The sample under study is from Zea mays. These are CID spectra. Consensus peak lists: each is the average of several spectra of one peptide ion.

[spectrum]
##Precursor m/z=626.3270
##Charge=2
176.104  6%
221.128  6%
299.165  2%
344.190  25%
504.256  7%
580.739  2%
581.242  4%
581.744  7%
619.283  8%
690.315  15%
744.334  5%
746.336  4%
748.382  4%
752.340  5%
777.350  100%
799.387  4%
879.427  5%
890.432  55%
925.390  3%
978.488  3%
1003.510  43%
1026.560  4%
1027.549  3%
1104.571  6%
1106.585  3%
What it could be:
- FTLLSADIDEK (99%)
Mods: none
Calculated monoisotopic mass: 1250.6394 Da
Identified fragments: y4 504.256, y5 619.283, y6 690.315, y7 777.350, y8 890.432, y9 1003.510, y10 1104.571, b7 748.382, b3-H2O 344.190, a2 221.128